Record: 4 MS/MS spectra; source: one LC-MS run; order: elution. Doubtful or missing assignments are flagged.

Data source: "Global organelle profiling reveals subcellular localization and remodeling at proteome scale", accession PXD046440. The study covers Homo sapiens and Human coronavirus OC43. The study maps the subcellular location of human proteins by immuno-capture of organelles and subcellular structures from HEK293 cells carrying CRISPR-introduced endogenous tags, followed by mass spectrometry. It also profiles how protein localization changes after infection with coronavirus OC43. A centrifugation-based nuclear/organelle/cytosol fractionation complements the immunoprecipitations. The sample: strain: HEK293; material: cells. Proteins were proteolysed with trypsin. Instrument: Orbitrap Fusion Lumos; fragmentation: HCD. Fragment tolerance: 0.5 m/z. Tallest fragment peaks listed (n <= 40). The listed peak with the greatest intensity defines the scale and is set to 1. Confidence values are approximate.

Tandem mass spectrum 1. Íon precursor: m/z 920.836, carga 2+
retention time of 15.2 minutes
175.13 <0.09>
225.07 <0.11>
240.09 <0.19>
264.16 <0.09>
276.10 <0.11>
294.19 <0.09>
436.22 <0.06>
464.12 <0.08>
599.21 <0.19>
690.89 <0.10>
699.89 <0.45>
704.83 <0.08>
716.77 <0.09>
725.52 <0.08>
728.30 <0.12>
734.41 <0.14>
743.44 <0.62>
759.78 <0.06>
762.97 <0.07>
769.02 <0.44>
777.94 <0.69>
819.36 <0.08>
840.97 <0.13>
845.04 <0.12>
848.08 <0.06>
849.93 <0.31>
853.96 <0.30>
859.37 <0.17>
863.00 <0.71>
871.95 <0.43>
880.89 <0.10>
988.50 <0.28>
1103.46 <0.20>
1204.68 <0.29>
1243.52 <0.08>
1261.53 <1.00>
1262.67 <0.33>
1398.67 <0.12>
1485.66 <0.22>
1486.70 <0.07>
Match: STSS[+79.9663]HGTDEMESSSYR
ID confidence: 40%
Other candidates: S[+79.9663]TSSHGTDEMESSSYR [30%]; STS[+79.9663]SHGTDEMESSSYR [20%]
Positional isomers that this scan does not fully resolve.
Peaks accounted for under the best match:
- 175.13: y_1
- 276.10: b_3
- 599.21: y_5
- 690.89: y_12-18^2
- 699.89: y_12^2
- 728.30: y_6
- 734.41: y_13-98^2
- 743.44: b_14-18^2
- 777.94: y_14-98^2
- 859.37: y_7
- 871.95: prec-98^2
- 988.50: y_8
- 1103.46: y_9
- 1204.68: y_10
- 1243.52: y_11-18
- 1261.53: y_11
- 1262.67: y_11 iso1
- 1398.67: y_12
- 1485.66: b_14-18
- 1486.70: b_14-18 iso1

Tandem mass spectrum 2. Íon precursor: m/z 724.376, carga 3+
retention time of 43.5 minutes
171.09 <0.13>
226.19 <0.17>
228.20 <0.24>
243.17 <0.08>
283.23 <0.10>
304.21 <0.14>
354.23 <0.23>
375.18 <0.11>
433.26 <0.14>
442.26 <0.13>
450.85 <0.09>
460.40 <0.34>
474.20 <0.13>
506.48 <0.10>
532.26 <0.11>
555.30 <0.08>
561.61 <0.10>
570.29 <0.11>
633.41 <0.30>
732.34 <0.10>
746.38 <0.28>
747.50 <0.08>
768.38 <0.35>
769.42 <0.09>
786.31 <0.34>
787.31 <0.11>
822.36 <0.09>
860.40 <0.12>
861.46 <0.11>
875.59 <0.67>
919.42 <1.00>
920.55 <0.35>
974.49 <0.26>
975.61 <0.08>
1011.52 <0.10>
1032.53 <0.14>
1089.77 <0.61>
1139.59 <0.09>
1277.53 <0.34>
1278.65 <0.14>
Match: FSHLTSLPQQLPSQQ[+0.9840]LMSK
ID confidence: 45%
Other candidates: FSHLTSLPQQLPSQ[+0.9840]QLMSK [40%]
Positional isomers that this scan does not fully resolve.
Peaks accounted for under the best match:
- 243.17: b_4^2
- 304.21: y_5^2
- 354.23: b_3-18
- 442.26: b_8^2
- 460.40: y_8^2
- 506.48: b_9^2
- 561.61: b_10-18^2 or b_10-17^2
- 570.29: b_10^2
- 768.38: b_7-18
- 769.42: b_7-18 iso1
- 786.31: b_7
- 787.31: b_7 iso1
- 822.36: y_7
- 919.42: y_8
- 920.55: y_8 iso1
- 1011.52: b_9
- 1032.53: y_9
- 1139.59: b_10

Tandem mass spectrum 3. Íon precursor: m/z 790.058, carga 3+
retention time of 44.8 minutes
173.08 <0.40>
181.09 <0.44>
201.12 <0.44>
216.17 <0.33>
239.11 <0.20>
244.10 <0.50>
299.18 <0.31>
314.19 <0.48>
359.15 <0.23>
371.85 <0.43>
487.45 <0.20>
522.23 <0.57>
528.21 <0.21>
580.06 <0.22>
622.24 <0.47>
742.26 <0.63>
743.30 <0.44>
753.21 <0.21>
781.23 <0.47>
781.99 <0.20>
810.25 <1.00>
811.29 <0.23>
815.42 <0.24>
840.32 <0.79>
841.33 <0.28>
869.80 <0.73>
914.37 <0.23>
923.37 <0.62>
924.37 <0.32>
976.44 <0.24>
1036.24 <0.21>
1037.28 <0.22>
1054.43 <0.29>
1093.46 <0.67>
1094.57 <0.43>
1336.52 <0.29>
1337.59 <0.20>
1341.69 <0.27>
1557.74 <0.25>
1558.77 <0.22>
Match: AVQLM[+15.9949]QQVASNGATLPSALSAS[+79.9663]K
ID confidence: 70%
Other candidates: AVQLM[+15.9949]QQVASNGATLPSALS[+79.9663]ASK [20%]
Positional isomers that this scan does not fully resolve.
Peaks accounted for under the best match:
- 216.17: y_2-98
- 244.10: y_5-98^2
- 299.18: b_3
- 314.19: y_2
- 371.85: y_8-98^2
- 622.24: b_12^2
- 743.30: y_7
- 815.42: b_7
- 840.32: y_8
- 914.37: b_8
- 1054.43: y_10

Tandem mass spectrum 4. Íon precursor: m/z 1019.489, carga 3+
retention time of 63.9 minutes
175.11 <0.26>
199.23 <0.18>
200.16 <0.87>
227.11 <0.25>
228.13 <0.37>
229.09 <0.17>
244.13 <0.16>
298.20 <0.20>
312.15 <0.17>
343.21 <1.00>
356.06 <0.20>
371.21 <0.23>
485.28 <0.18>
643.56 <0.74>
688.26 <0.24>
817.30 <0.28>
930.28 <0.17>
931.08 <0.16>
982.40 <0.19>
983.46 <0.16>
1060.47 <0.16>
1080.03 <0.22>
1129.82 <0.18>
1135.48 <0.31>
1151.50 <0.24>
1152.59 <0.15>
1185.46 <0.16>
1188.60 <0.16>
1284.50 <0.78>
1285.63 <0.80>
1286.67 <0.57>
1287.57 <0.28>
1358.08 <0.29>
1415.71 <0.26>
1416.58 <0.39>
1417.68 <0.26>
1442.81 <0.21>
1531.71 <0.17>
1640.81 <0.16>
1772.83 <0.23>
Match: [+57.0215]-GLDFPAIQHVINYDMPEEIENYVHR
ID confidence: 60%
Peaks accounted for:
- 175.11: y_1
- 200.16: a_2
- 228.13: b_2
- 312.15: y_2
- 343.21: b_3
- 643.56: y_10^2
- 688.26: y_5
- 817.30: y_6
- 930.28: y_7
- 1135.48: b_10
- 1185.46: b_20^2
- 1188.60: y_9
- 1284.50: y_21^2
- 1285.63: y_10
- 1286.67: y_10 iso1
- 1358.08: y_22^2
- 1416.58: y_11
- 1417.68: y_11 iso1
- 1531.71: y_12
- 1640.81: b_14